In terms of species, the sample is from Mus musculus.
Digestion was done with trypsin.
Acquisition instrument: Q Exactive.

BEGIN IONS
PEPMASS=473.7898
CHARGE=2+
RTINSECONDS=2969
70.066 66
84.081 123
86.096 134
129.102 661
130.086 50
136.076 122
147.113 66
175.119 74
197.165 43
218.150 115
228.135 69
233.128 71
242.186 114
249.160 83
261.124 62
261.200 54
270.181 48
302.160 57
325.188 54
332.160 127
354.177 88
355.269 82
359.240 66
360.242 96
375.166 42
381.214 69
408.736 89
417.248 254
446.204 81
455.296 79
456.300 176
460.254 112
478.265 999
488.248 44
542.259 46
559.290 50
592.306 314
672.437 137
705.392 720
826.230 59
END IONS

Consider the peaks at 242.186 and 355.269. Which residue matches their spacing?
Spacing 113.083 -> leucine or isoleucine (L/I), residue mass 113.084.

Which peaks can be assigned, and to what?
  70.066 immonium P
  84.081 immonium K-17
  86.096 immonium L/I
  129.102 y1-18
  130.086 y1-17
  136.076 immonium Y
  147.113 y1
  218.150 y2
  228.135 int. LN
  233.128 int. PY-28
  242.186 b2
  261.124 int. PY
  325.188 int. LNP
  332.160 int. PYA
  355.269 b3
  375.166 int. NPY
  381.214 y3
  408.736 y7-17^2
  417.248 y7^2
  446.204 int. NPYA
  460.254 y4-18
  478.265 y4
  488.248 int. LNPY
  592.306 y5
  705.392 y6

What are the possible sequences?
  LKLNPYAK (99%)

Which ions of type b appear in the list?
b2 and b3.

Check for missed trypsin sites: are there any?
The sequence shows 1: after K2.